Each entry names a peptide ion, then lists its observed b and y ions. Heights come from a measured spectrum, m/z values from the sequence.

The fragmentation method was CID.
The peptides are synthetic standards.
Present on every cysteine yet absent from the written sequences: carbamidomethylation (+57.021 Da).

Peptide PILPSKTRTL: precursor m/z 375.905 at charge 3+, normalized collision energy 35
(132.102, 2) y1
(211.144, 23) b2
(233.150, 2) y2
(245.653, 2) y4²⁺
(309.700, 18) y5²⁺
(318.708, 10) b6²⁺
(324.228, 16) b3
(353.216, 7) y6²⁺
(389.251, 4) y3
(401.743, 49) y7²⁺
(421.281, 3) b4
(447.282, 1) b8²⁺
(458.285, 100) y8²⁺
(490.298, 46) y4
(497.806, 3) b9²⁺
(508.313, 10) b5
(514.827, 59) y9²⁺
(618.393, 3) y5
(636.408, 2) b6
(705.425, 2) y6
(802.478, 3) y7

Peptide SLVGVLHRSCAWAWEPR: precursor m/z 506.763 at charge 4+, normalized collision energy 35
(175.119, 3) y1
(201.123, 17) b2
(272.172, 36) y2
(294.150, 30) y4²⁺
(300.192, 3) b3
(329.669, 9) y5²⁺
(394.213, 1) b11³⁺
(401.214, 37) y3
(422.709, 4) y6²⁺
(431.767, 4) b8²⁺
(456.282, 49) b5
(458.227, 4) y7²⁺
(479.919, 37) b13³⁺
(523.589, 1) y12³⁺
(538.243, 3) y8²⁺
(541.945, 66) b14³⁺
(555.298, 6) b10²⁺
(569.366, 4) b6
(575.619, 23) y14³⁺
(581.759, 1) y9²⁺
(584.959, 24) b15³⁺
(587.294, 47) y4
(590.816, 9) b11²⁺
(608.642, 96) y15³⁺
(617.310, 1) b16³⁺
(646.337, 6) y16³⁺
(658.331, 26) y5
(659.809, 13) y10²⁺
(683.856, 39) b12²⁺
(719.375, 100) b13²⁺
(728.339, 3) y11²⁺
(812.414, 23) b14²⁺
(876.936, 3) b15²⁺

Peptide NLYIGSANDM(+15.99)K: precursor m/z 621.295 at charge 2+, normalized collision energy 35
(228.134, 12) b2
(294.148, 6) y2
(391.198, 77) b3
(409.175, 3) y3
(426.200, 1) y8²⁺
(504.282, 36) b4
(507.732, 21) y9²⁺
(523.218, 9) y4
(561.303, 8) b5
(564.274, 2) y10²⁺
(594.255, 10) y5
(648.335, 3) b6
(681.287, 15) y6
(719.372, 3) b7
(738.309, 100) y7
(833.415, 5) b8
(851.393, 76) y8
(948.442, 8) b9
(1014.456, 59) y9
(1095.478, 2) b10

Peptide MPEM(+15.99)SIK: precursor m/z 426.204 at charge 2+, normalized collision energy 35
(147.113, 2) y1
(229.101, 2) b2
(312.157, 1) y5²⁺
(358.143, 2) b3
(360.683, 81) y6²⁺
(494.264, 3) y4
(623.307, 15) y5
(705.295, 4) b6
(720.360, 100) y6

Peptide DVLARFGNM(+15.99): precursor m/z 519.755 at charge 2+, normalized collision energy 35
(166.053, 2) y1
(215.103, 16) b2
(280.096, 6) y2
(328.187, 15) b3
(337.118, 5) y3
(356.166, 1) y6²⁺
(399.224, 10) b4
(412.708, 100) y7²⁺
(437.233, 2) b8²⁺
(462.242, 15) y8²⁺
(484.186, 31) y4
(555.325, 28) b5
(640.287, 20) y5
(702.393, 12) b6
(711.324, 37) y6
(759.415, 11) b7
(824.408, 35) y7
(873.458, 8) b8

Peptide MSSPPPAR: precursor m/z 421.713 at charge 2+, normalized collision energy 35
(219.080, 33) b2
(220.634, 6) y4²⁺
(269.161, 78) y5²⁺
(306.112, 17) b3
(312.677, 100) y6²⁺
(343.209, 17) y3
(440.262, 28) y4
(537.314, 72) y5
(624.346, 67) y6
(711.378, 22) y7

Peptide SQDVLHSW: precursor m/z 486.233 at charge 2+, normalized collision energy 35
(205.097, 6) y1
(216.098, 36) b2
(292.129, 11) y2
(331.125, 16) b3
(384.188, 3) b7²⁺
(429.188, 15) y3
(430.193, 19) b4
(442.717, 5) y7²⁺
(542.272, 27) y4
(543.277, 14) b5
(641.341, 16) y5
(680.336, 9) b6
(756.367, 100) y6
(767.368, 8) b7

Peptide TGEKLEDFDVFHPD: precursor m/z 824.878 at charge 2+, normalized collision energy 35
(231.098, 4) y2
(288.119, 4) b3
(368.156, 7) y3
(416.214, 9) b4
(438.698, 2) y7²⁺
(460.722, 4) b8²⁺
(496.211, 7) y8²⁺
(515.225, 13) y4
(518.235, 4) b9²⁺
(529.298, 18) b5
(560.733, 4) y9²⁺
(567.769, 4) b10²⁺
(614.293, 33) y5
(617.275, 9) y10²⁺
(641.304, 9) b11²⁺
(658.341, 27) b6
(681.322, 27) y11²⁺
(709.833, 78) b12²⁺
(729.320, 27) y6
(745.844, 18) y12²⁺
(758.359, 100) b13²⁺
(773.368, 51) b7
(774.354, 36) y13²⁺
(876.389, 40) y7
(920.436, 11) b8
(991.416, 29) y8
(1035.463, 33) b9
(1120.458, 44) y9
(1134.531, 20) b10
(1233.542, 27) y10
(1281.600, 33) b11
(1361.637, 2) y11
(1418.659, 42) b12

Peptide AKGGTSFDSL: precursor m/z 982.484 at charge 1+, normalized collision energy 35
(415.230, 6) b5
(481.229, 2) y4
(502.262, 5) b6
(568.261, 3) y5
(649.330, 19) b7
(669.309, 2) y6
(726.330, 4) y7
(764.357, 100) b8
(783.352, 25) y8
(851.389, 30) b9
(911.447, 7) y9

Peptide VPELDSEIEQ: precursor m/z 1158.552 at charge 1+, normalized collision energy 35
(439.255, 2) b4
(518.246, 2) y4
(554.282, 18) b5
(605.278, 2) y5
(641.314, 5) b6
(720.305, 2) y6
(770.357, 38) b7
(833.389, 5) y7
(883.441, 72) b8
(962.431, 2) y8
(1012.483, 100) b9
(1059.484, 12) y9

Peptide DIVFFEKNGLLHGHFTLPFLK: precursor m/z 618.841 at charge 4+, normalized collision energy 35
(229.118, 7) b2
(328.187, 4) b3
(504.318, 2) y4
(574.667, 2) y15³⁺
(598.832, 7) y10²⁺
(655.374, 9) y11²⁺
(657.016, 2) b17³⁺
(666.703, 9) y17³⁺
(715.726, 100) y18³⁺
(718.450, 2) y6
(740.427, 2) y13²⁺
(748.749, 2) y19³⁺
(797.449, 4) y14²⁺
(804.420, 7) b14²⁺

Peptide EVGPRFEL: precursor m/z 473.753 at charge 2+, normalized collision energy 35
(229.118, 16) b2
(261.145, 9) y2
(331.187, 10) y5²⁺
(359.698, 100) y6²⁺
(408.213, 24) y3
(409.232, 9) y7²⁺
(564.314, 3) y4
(661.367, 9) y5
(686.362, 2) b6
(718.388, 64) y6
(815.405, 10) b7